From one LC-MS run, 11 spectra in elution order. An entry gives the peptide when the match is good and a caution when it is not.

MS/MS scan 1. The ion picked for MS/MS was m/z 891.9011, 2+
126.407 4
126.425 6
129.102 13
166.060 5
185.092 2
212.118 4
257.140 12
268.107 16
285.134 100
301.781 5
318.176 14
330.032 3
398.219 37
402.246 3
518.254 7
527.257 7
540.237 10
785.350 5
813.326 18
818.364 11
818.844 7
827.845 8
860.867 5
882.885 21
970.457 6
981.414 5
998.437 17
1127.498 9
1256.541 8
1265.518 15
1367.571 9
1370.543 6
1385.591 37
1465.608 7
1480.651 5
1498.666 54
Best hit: FHIEEEGKGTDAEGNK plus a sodium ion in place of a proton (+21.982 Da), site not determined (probable)
Fragment annotation:
y1-H2O	129.102
a2	257.140
b2	285.134
y3	318.176
b3	398.219
y5	518.254
b4	527.257
b6	785.350
y8	813.326
y15++	818.364
b15++	818.844
prec-H2O++	882.885
b8	970.457
y10-NH3	981.414
y10	998.437
y11	1127.498
y12	1256.541
b11	1265.518
y13-H2O	1367.571
y13	1385.591
b13	1465.608
y14-H2O	1480.651
y14	1498.666

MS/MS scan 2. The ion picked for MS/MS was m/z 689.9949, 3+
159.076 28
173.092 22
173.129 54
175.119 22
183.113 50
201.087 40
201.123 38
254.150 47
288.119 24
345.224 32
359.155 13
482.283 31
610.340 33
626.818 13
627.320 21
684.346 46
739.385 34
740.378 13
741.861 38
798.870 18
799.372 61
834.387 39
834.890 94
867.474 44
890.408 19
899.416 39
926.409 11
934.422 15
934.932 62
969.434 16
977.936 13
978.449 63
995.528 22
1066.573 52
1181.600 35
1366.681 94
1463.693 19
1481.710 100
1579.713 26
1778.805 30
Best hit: ISAEADN[Deamidated]NADAQKEQHGIR (uncertain); ISAEADNN[Deamidated]ADAQKEQHGIR (uncertain)
Fragment annotation for the first candidate:
internal-SA	159.076
internal-AE-CO	173.092
a2	173.129
y1	175.119
b2-H2O	183.113
internal-AE	201.087
b2	201.123
b3-H2O	254.150
internal-SAE	288.119
y3	345.224
internal-SAEA	359.155
y4	482.283
y5	610.340
y11++	626.818
y6	739.385
y14++	798.870
y15++	834.387
y7	867.474
y16-NH3++	890.408
y17++	934.422
y18-NH3++	969.434
y18++	977.936
y8	995.528
y9	1066.573
y10	1181.600
y12	1366.681
y13-H2O	1463.693
y13	1481.710
y14-NH3	1579.713
y16-H2O	1778.805

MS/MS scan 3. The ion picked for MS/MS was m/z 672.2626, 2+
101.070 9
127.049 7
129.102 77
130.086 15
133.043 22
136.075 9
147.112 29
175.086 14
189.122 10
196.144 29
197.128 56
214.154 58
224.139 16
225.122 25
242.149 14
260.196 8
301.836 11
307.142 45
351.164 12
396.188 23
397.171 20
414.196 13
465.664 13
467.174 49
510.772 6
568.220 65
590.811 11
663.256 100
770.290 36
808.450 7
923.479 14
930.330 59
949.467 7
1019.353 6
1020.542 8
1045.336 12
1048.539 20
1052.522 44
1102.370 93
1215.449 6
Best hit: QLGDC[Carbamidomethyl]W[Oxidation]TC[Carbamidomethyl]C[Carbamidomethyl]K (probable)
Fragment annotation:
a1	101.070
y1-H2O	129.102
y1-NH3	130.086
imm C(cam)	133.043
y1	147.112
a2	214.154
b2-H2O	224.139
b2-NH3	225.122
b2	242.149
y2	307.142
b4-H2O	396.188
b4-NH3	397.171
b4	414.196
y6++	465.664
y3	467.174
y4	568.220
prec-H2O++	663.256
y5	770.290
y6	930.330
y8	1102.370
y9	1215.449

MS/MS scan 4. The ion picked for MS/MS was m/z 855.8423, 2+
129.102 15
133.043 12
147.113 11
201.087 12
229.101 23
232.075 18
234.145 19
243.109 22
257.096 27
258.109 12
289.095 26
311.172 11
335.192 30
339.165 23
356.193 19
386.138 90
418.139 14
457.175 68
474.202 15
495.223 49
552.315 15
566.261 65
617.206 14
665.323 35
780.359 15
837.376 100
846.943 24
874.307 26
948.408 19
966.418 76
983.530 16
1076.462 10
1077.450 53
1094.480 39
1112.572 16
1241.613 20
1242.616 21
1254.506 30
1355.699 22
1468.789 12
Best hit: C[Pyro-carbamidomethyl]LEAC[Carbamidomethyl]QEGDVAC[Carbamidomethyl]TSK (favoured)
Fragment annotation:
y1-H2O	129.102
imm C(cam)	133.043
y1	147.113
internal-EA	201.087
a2	229.101
internal-AC[Carbamidomethyl]	232.075
y2	234.145
b2	257.096
internal-QE	258.109
internal-C[Carbamidomethyl]Q	289.095
y3	335.192
b3	386.138
internal-C[Carbamidomethyl]QE	418.139
b4	457.175
internal-LEAC[Carbamidomethyl]	474.202
y4	495.223
y5	566.261
b5	617.206
y6	665.323
y7	780.359
y8	837.376
b7	874.307
y9-H2O	948.408
y9	966.418
y10-H2O	1076.462
y10-NH3	1077.450
y10	1094.480
y11	1254.506

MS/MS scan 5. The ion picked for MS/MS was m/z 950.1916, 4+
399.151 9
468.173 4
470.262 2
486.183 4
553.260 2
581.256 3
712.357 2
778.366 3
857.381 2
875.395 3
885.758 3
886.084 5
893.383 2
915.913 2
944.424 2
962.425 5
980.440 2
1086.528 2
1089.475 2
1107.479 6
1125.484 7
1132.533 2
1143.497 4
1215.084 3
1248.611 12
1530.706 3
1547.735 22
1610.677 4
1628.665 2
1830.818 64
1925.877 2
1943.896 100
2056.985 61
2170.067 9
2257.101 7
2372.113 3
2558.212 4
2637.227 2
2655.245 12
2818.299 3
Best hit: unassigned

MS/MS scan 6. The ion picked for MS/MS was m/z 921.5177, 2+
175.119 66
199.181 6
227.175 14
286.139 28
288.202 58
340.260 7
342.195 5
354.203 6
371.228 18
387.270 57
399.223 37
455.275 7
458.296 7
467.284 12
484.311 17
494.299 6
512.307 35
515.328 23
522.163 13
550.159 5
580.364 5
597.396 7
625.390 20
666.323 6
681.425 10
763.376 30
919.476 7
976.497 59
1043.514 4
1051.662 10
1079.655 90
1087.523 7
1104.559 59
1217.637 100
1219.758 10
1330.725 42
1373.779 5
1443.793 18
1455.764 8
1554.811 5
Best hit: LGDILILQGRPC[Trioxidation]QVIR (probable)
Fragment annotation:
y1	175.119
internal-IL-CO	199.181
internal-IL	227.175
b3	286.139
y2	288.202
internal-ILI	340.260
a4	371.228
y3	387.270
b4	399.223
internal-LQGR	455.275
a5	484.311
b5-H2O	494.299
b5	512.307
y4	515.328
a6	597.396
b6	625.390
y5	666.323
y6	763.376
y7	919.476
y8	976.497
a10	1051.662
b10	1079.655
y9-NH3	1087.523
y9	1104.559
y10	1217.637
y11	1330.725
b13	1455.764

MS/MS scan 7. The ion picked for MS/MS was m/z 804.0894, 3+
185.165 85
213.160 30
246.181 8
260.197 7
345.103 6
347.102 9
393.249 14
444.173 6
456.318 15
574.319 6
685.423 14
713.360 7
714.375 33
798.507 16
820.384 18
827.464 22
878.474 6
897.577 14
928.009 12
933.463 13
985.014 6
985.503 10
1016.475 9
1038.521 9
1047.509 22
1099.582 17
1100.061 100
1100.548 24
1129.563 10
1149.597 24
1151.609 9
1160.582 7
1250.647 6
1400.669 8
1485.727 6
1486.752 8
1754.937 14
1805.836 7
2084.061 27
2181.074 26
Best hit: IVNDDVLRPEVLNLDSGAD[Dehydrated]FVK (uncertain); IVNDDVLRPEVLNLD[Dehydrated]SGADFVK (uncertain); IVNDDVLRPEVLNLDS[Dehydrated]GADFVK (outside chance)
Fragment annotation for the first candidate:
a2	185.165
b2	213.160
y2	246.181
internal-NDD	345.103
y3	393.249
internal-VNDD	444.173
y8	820.384
y9	933.463
y18++	985.014
y10	1047.509
b10	1151.609
y11	1160.582
y16	1754.937
y19	2084.061
y20-NH3	2181.074

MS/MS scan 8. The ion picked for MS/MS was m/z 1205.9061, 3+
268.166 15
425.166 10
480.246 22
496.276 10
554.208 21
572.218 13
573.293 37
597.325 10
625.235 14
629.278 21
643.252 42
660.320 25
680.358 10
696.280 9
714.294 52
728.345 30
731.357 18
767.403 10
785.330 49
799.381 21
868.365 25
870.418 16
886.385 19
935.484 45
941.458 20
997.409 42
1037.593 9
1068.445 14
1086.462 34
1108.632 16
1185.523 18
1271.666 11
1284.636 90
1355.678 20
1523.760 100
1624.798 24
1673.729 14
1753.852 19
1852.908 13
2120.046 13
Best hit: KASEGPLAGILAYTEDEVVSSDM[Dioxidation]NGNPASSIFDAK (outside chance)
Fragment annotation:
y4	480.246
y6	680.358
y7	767.403
y17++	886.385
y9	935.484
b11	1037.593
b12	1108.632

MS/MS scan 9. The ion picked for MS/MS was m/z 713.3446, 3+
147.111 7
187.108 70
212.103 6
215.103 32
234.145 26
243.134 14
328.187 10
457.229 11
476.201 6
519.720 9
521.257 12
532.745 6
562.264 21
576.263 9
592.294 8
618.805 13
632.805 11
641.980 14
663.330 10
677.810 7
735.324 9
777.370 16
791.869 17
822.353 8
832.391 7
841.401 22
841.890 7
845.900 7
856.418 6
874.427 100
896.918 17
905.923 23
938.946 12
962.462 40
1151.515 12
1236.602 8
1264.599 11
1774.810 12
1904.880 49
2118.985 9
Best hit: DVLEVLDESLIPNAATGESK, carrying a calcium ion in place of two protons (+37.947 Da) at an undetermined site (probable)
Fragment annotation:
y1	147.111
a2	187.108
internal-PN	212.103
b2	215.103
y2	234.145
internal-LE	243.134
b3	328.187
b4	457.229
y5	521.257
y6	592.294
y18+++	641.980
y7	663.330
y14++	735.324
y8	777.370
y15++	791.869
b7	822.353
y16-H2O++	832.391
y16++	841.401
y9-H2O	856.418
y9	874.427
y17-H2O++	896.918
y17++	905.923
y18++	962.462
b10	1151.515
a11	1236.602
b11	1264.599
b18	1904.880

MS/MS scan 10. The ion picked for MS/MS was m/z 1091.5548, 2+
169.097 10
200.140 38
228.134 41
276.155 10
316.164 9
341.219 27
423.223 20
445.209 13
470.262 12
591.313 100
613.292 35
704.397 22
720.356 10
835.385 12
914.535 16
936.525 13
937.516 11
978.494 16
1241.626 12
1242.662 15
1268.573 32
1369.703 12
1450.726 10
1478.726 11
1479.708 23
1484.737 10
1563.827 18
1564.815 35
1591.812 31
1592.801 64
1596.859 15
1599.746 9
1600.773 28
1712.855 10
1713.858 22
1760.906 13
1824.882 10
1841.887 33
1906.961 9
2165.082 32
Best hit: NLIELDDQSFAPILPAFEK with a sodium ion in place of a proton (+21.982 Da); the site is not settled (probable)
Fragment annotation:
internal-AP	169.097
a2	200.140
b2	228.134
y2	276.155
internal-FAP	316.164
b3	341.219
y3	423.223
internal-PAFE	445.209
b4	470.262
y5	591.313
y6	704.397
b7	835.385
y8	914.535
b11	1268.573
a13	1450.726
b13	1478.726
y13	1484.737
b14	1591.812
y15	1712.855
y16-NH3	1824.882
y16	1841.887
b17	1906.961

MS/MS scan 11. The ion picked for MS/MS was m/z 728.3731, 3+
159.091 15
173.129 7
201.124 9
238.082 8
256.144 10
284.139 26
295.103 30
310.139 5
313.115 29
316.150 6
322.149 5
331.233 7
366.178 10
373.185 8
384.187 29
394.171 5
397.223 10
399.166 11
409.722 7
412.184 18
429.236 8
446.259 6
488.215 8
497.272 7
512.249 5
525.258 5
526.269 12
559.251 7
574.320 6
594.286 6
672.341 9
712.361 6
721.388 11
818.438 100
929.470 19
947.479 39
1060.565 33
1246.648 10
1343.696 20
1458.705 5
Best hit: D[Dehydrated]GTGVLSIDPWLEPFQDALK (favoured); DGT[Dehydrated]GVLSIDPWLEPFQDALK (outside chance)
Fragment annotation for the first candidate:
imm W	159.091
internal-LS-CO	173.129
internal-LS	201.124
b3-H2O	238.082
internal-PW-CO	256.144
internal-PW	284.139
b4-H2O	295.103
b4	313.115
internal-SID	316.150
y3	331.233
internal-PFQ	373.185
a5	384.187
b5-H2O	394.171
internal-PWL	397.223
internal-DPW	399.166
y7++	409.722
b5	412.184
y4-NH3	429.236
y4	446.259
internal-PFQD	488.215
a6	497.272
internal-IDPW	512.249
b6	525.258
internal-PWLE	526.269
internal-PFQDA	559.251
y5	574.320
b7-H2O	594.286
y11++	672.341
y6	721.388
y7	818.438
y8-H2O	929.470
y8	947.479
y9	1060.565
y10	1246.648
y11	1343.696
y12	1458.705

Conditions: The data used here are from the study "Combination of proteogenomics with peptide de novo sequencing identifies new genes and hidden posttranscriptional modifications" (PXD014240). Origin (species): Sordaria macrospora. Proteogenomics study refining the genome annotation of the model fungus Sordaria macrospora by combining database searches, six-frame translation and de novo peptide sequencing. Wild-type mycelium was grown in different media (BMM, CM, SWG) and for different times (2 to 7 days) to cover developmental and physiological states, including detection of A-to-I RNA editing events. The sample: strain: R19027 (wild type); genotype: wild type; genome: PRJNA391581; material: mycelium; time: 7 days; medium: BMM liquid medium; method: trypsin digestion, pH 8. Protease used: trypsin.